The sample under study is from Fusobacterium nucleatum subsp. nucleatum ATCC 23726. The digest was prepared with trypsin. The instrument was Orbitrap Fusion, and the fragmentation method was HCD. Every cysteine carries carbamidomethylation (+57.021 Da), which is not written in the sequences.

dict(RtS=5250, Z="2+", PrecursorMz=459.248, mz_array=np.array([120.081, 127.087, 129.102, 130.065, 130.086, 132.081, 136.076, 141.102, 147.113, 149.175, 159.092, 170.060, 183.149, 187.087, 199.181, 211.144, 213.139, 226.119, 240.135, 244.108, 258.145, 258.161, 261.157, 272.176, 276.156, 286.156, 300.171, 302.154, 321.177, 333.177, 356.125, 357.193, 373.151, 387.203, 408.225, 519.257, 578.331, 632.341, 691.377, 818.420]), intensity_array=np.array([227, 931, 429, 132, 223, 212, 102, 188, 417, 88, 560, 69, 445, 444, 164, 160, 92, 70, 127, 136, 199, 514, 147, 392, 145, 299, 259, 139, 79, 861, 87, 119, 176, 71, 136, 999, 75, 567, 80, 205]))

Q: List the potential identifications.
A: {"VWIWGEK": "almost certain"}

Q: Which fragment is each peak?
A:
| m/z | ion |
|---|---|
| 147.113 | y1 |
| 276.156 | y2 |
| 333.177 | y3 |
| 519.257 | y4 |
| 632.341 | y5 |
| 818.420 | y6 |
| 286.156 | b2 |
| 129.102 | y1-H2O |
| 130.086 | y1-NH3 |
| 258.145 | y2-H2O |
| 258.161 | a2 |
| 244.108 | int(WG) |
| 272.176 | int(WI-CO) |
| 300.171 | int(WI) |
| 357.193 | int(IWG) |
| 373.151 | int(WGE) |
| 159.092 | imm. W |